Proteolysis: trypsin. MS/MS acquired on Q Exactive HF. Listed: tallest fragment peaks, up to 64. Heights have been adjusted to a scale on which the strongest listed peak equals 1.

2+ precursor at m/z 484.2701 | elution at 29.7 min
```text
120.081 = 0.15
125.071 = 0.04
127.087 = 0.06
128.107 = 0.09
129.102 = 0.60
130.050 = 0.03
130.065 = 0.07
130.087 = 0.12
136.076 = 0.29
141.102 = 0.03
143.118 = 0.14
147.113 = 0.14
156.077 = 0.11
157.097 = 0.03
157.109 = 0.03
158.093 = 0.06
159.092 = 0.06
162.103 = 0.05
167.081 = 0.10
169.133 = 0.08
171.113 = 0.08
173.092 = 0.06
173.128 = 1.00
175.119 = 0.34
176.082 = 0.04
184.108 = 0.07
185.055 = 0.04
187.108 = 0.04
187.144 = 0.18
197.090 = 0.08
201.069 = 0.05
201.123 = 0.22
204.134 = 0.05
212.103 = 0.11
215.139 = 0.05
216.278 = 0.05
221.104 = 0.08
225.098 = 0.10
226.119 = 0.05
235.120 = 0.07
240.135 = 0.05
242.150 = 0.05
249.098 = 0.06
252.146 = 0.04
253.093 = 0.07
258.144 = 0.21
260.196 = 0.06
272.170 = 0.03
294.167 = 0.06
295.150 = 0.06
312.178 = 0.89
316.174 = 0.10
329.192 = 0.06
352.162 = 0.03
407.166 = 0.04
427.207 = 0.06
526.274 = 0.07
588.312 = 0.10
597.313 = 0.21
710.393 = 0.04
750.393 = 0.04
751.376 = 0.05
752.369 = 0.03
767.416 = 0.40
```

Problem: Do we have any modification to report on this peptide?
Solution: No, nothing to report.

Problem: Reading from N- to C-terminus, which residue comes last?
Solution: The residue is arginine (R).

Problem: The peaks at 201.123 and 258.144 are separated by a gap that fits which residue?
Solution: Measured gap 57.021 versus residue mass 57.021: a match to glycine (G).

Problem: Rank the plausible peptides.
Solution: TVGIAVDHR - 99%

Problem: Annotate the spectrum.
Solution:
ion	m/z
VG-CO internal	129.102
GI-CO internal	143.118
VG internal	157.097
y1-H2O	157.109
y1-NH3	158.093
GI internal	171.113
a2	173.128
y1	175.119
b2	201.123
DH-CO internal	225.098
b3-H2O	240.135
GIA internal	242.150
DH internal	253.093
b3	258.144
y2-H2O	294.167
y2-NH3	295.150
y2	312.178
VDH internal	352.162
y3	427.207
y4	526.274
y5	597.313
y6	710.393
y7-NH3	750.393
y7	767.416

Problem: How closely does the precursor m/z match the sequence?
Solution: +1.0 ppm, based on a calculated m/z of 484.2696.

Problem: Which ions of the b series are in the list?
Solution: b2 and b3.

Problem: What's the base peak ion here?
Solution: m/z 173.128 represents a2, namely the first 2 residues (TV), charge 1+, minus CO.

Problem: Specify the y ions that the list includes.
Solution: y1, y2, y3, y4, y5, y6 and y7.